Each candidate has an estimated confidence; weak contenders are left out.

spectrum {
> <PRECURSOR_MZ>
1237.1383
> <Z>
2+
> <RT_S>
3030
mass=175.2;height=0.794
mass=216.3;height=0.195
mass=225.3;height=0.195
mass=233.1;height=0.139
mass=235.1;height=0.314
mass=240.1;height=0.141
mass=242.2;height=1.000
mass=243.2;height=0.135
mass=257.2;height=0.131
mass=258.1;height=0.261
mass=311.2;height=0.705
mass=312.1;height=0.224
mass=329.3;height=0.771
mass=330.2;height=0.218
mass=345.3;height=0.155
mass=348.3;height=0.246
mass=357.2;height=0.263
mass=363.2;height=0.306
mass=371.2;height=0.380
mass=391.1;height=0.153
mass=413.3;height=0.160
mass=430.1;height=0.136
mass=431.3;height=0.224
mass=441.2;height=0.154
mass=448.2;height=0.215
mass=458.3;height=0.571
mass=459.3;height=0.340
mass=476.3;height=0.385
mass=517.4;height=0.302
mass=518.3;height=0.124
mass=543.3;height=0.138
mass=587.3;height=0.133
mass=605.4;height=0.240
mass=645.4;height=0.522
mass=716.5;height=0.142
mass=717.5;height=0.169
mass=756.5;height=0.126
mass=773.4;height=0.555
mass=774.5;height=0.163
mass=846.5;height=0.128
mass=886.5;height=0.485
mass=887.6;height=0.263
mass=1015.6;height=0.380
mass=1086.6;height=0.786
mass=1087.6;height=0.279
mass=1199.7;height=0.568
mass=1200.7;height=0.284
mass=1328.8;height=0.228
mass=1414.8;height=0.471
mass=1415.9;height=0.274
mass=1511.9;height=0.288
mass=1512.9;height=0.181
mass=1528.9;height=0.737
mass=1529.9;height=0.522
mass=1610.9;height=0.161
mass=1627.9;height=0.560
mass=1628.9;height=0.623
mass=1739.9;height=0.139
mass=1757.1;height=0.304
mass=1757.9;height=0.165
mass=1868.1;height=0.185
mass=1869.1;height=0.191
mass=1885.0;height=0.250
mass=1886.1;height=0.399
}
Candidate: IQSFIQEVNSQIAELQQNLDR - firm
Formula: C106H173N31O37
Calculated mass: 2472.2609 Da
Precursor error: +0.5 ppm
Backbone bonds with an ion: 16 of 20
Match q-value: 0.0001
Protein match: ATP synthase subunit d, mitochondrial (LOC410557, A0A7M7GTN2)
Position in protein: 99-119
Precursor neutral mass: 2472.262 Da
Stretches of unproven order: I1-Q2, S10-Q11, N18-D20
Interpreted peaks:
mz,ion
175.2,y1
225.3,b2-NH3
242.2,b2
311.2,b3-H2O
329.3,b3
458.3,b4-H2O
476.3,b4
517.4,y4
518.3,y4 isotope
645.4,y5
717.5,b6
756.5,y6-NH3
773.4,y6
774.5,y6 isotope
846.5,b7
886.5,y7
887.6,y7 isotope
1015.6,y8
1086.6,y9
1087.6,y9 isotope
1199.7,y10
1200.7,y10 isotope
1414.8,y12
1415.9,y12 isotope
1511.9,y13-NH3
1512.9,y13-NH3 isotope
1528.9,y13
1529.9,y13 isotope
1610.9,y14-NH3
1627.9,y14
1628.9,y14 isotope
1739.9,y15-NH3
1757.1,y15
1757.9,y15 isotope
1885.0,y16

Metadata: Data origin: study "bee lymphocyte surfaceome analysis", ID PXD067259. The sample is from Apis mellifera. Peptides were generated by digestion with trypsin. The peptide ions were fragmented by HCD; the mass spectrometer was Orbitrap Exploris 240. MS2 resolution: low (0.5 m/z tolerance).